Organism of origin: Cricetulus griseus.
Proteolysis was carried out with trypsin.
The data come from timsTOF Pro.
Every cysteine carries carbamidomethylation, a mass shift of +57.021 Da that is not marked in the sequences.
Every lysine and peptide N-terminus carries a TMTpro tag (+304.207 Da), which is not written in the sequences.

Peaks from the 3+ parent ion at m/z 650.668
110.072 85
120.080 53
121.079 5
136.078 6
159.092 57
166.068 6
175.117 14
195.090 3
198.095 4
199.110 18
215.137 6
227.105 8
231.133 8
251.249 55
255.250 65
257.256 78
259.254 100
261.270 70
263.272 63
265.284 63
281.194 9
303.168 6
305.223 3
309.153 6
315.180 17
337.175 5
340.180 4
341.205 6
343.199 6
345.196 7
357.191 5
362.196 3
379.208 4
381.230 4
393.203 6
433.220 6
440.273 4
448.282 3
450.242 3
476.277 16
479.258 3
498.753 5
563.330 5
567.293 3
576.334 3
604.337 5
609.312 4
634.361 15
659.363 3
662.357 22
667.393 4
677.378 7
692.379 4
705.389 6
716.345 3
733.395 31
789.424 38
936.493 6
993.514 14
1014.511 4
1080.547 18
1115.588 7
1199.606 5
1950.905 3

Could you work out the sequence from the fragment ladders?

The precursor ion (m/z 650.668, charge 3+) has a neutral mass of 1948.982 Da.

y series | from C-terminus | start H2O + H+ (19.018):
y1 175.117: +156.099 = R
y3 379.208: +204.091 = a gap that fits F + G (order open)
y4 450.242: +71.034 = A
y5 563.330: +113.088 = L/I
y7 789.424: +226.094 = a gap that fits E + P (order open)
y8 936.493: +147.069 = F
y9 993.514: +57.021 = G
y10 1080.547: +87.033 = S
Remaining mass between the last y ion and MH+: 869.44 = a stretch that the mass alone does not identify

Starting from a proton (1.007), the b series reads from the N-terminus:
b2 476.277: +475.270 = a gap that fits G + N, after taking off the terminal +304.21 (order open)
b3 662.357: +186.080 = W
b4 733.395: +71.038 = A
b 1014.511: +281.116 = a stretch that the mass alone does not identify

Joining the ladders at b 733.395 and y 1080.547: 137.05 = H

These singly charged ions give only part of the sequence: <gap 475.270>WAHSGF<gap 226.094>LA<gap 204.091>R. L = Leu or Ile.

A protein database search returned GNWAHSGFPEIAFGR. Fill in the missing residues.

(tmtpro)-GN weighs 475.272, for the gap of 475.270.
PE weighs 226.095, for the gap of 226.094.
FG weighs 204.090, for the gap of 204.091.
The whole peptide comes to 1948.987 Da, against 1948.982 measured.

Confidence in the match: 0.99
Ions assigned: 110.072 (imm(H)), 120.080 (imm(F)), 159.092 (imm(W)), 175.117 (y1), 379.208 (y3), 433.220 (y4-NH3), 448.282 (a2), 450.242 (y4), 476.277 (b2), 498.753 (b7-H2O 2+), 563.330 (y5), 609.312 (y11 2+), 634.361 (a3), 662.357 (b3), 733.395 (b4), 789.424 (y7), 936.493 (y8), 993.514 (y9), 1014.511 (b7), 1080.547 (y10)